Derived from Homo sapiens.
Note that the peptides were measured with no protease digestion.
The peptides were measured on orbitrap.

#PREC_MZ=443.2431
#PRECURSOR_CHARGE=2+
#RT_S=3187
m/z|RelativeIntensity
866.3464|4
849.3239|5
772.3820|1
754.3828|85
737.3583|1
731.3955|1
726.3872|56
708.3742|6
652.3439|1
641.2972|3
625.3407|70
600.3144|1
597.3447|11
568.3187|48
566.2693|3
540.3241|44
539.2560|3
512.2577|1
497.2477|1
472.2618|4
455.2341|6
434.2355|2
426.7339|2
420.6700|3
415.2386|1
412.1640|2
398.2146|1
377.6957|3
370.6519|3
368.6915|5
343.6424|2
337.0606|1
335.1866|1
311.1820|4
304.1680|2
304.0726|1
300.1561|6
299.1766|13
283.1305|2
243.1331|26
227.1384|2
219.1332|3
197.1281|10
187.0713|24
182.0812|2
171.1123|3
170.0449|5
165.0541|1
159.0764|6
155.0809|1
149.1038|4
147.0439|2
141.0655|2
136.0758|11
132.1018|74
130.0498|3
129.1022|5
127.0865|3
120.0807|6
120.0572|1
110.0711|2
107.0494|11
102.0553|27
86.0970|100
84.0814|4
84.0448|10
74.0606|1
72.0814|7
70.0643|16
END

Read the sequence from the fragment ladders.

Charge 2+ and m/z 443.2431 put the neutral mass of the precursor at 884.472 Da.

b series, N-terminal end first, starting from the mass of a proton (1.007):
b2 155.0809: +154.0736 = a mass that would fit G + P
b3 311.1820: +156.1011 = R
b4 398.2146: +87.0326 = S
b5 455.2341: +57.0195 = G
b6 568.3187: +113.0846 = L/I
b7 625.3407: +57.0220 = G
b8 754.3828: +129.0421 = E
From the final b ion to the full peptide (MH+, water subtracted): 113.09 = L/I

These steps get as far as [154.0736]RSGLGEL, leaving the gaps open. L is written for L/I.

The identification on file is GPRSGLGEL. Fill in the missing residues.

The gap of 154.0736 is GP, calculated 154.074.
Calculated mass 884.472 Da; observed 884.472 Da.

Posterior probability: 98%
Peak assignments:
  132.1018 y1
  731.3955 y7
  155.0809 b2
  311.1820 b3
  398.2146 b4
  455.2341 b5
  568.3187 b6
  625.3407 b7
  754.3828 b8
  377.6957 b8++
  243.1331 y2-H2O
  300.1561 y3-H2O
  304.1680 b7-H2O++
  737.3583 b8-NH3
  368.6915 b8-H2O++
  127.0865 a2
  540.3241 a6
  597.3447 a7
  726.3872 a8
  434.2355 p-H2O++
  159.0764 int GE-CO
  171.1123 int GL
  187.0713 int GE
  70.0643 immonium P
  84.0448 immonium E-H2O
  86.0970 immonium L/I
  102.0553 immonium E